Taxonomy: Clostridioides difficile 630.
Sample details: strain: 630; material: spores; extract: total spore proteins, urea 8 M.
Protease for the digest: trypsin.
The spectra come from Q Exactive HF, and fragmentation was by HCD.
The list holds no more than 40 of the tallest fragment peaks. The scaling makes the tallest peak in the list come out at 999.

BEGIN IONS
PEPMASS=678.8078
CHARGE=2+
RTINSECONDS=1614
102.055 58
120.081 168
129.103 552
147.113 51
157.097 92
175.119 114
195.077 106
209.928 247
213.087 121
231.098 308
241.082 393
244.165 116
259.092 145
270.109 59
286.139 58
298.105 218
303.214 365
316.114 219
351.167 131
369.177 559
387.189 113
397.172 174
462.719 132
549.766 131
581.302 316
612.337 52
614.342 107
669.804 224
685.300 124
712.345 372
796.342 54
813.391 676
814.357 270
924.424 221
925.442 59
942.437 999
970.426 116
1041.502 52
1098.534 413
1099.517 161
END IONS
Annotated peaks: 147.11 y_1, 303.21 y_2, 581.30 y_4, 712.35 y_5, 813.39 y_6, 942.44 y_7, 1041.50 y_8, 1098.53 y_9, 549.77 y_9++, 259.09 b_2, 316.11 b_3, 129.10 y_1-H2O, 924.42 y_7-H2O, 462.72 y_7-H2O++, 241.08 b_2-H2O, 298.11 b_3-H2O, 397.17 b_4-H2O, 102.06 a_1, 231.10 a_2, 669.80 parent-H2O++, 157.10 internal-GV, 286.14 internal-EGV, 387.19 internal-GVET
Potential peptides:
1) EEGVETMYDRK | secure
Modified residues: none | Molecular formula: C56H89N15O22S | Theoretical neutral mass: 1355.6027 Da | Error: -1.2 ppm | Share of listed intensity explained: 71% | Bonds covered: 8 of 10 | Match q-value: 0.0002 | Species: Clostridioides difficile